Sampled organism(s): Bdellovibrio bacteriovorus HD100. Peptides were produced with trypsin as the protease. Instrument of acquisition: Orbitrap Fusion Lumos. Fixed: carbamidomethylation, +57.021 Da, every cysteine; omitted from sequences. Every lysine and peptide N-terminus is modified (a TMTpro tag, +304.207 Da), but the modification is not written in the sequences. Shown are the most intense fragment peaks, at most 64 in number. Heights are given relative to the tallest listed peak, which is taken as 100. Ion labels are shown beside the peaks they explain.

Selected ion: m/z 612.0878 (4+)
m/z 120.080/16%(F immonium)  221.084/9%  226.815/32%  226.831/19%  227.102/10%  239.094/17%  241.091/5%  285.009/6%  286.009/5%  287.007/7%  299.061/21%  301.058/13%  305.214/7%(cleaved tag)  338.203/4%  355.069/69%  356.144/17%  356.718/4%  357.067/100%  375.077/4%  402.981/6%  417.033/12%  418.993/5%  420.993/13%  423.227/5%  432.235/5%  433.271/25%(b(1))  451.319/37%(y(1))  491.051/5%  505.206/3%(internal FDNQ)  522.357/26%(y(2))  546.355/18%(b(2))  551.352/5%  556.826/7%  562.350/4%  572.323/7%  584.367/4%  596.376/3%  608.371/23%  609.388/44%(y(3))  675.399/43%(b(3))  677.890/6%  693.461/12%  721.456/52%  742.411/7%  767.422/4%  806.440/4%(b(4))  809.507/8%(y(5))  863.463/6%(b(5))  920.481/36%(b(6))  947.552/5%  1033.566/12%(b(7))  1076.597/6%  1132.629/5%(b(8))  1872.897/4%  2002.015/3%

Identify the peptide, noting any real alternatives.
1. QLEMGGLVFDNQSLSAK, 0.99

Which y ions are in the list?
y1, y2, y3 and y5.